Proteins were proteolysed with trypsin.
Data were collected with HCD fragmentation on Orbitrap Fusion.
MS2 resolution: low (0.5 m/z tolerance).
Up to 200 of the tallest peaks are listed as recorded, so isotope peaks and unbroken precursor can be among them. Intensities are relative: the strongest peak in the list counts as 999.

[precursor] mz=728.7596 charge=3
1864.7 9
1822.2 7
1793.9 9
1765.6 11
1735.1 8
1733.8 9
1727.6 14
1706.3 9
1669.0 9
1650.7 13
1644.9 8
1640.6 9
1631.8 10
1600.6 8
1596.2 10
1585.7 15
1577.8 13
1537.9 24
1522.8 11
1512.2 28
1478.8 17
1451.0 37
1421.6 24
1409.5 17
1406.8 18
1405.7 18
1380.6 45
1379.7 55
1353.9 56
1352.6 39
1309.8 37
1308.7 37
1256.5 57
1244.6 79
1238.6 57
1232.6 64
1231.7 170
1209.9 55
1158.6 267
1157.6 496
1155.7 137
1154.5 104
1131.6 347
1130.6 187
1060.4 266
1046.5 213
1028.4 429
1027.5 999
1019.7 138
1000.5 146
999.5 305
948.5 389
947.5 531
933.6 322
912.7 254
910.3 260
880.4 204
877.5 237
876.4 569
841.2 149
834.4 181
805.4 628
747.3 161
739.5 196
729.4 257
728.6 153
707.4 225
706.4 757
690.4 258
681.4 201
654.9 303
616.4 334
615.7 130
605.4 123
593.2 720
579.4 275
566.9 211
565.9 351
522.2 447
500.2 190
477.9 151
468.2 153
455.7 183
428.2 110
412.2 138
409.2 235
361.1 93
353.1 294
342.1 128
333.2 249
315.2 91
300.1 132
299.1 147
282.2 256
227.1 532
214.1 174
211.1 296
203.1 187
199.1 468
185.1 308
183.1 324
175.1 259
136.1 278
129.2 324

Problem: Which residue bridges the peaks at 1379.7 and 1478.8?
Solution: The peaks are 99.1 apart, matching valine (V) with residue mass 99.1.

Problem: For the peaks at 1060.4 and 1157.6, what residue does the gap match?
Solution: Gap 97.2: proline (P), residue mass 97.1.

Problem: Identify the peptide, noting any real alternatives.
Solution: FGGVPRQVSVPLAAVLAIYAR
Estimated confidence: 99%
Not ruled out: none in contention

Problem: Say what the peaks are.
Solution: 175.1 y(1); 409.2 y(3); 522.2 y(4); 593.2 y(5); 706.4 y(6); 805.4 y(7); 876.4 y(8); 947.5 y(9); 1060.4 y(10); 1157.6 y(11); 579.4 y(11) 2+; 912.7 y(17) 2+; 361.1 b(4); 1027.5 b(10); 1308.7 b(13); 654.9 b(13) 2+; 1379.7 b(14); 690.4 b(14) 2+; 1478.8 b(15); 681.4 b(14)-H2O 2+; 136.1 imm Y; 707.4 y(6) 13C; 877.5 y(8) 13C; 948.5 y(9) 13C; 1028.4 b(10) 13C; 1158.6 y(11) 13C; 1309.8 b(13) 13C; 1380.6 b(14) 13C

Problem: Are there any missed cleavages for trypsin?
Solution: It contains 1, located after R6.

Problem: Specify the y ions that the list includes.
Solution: y1, y3, y4, y5, y6, y7, y8, y9, y10, y11 and y17.

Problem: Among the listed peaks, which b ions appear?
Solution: b4, b10, b13, b14 and b15.

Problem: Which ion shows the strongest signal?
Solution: m/z 1027.5 = b(10); the first 10 residues (FGGVPRQVSV), charge 1+.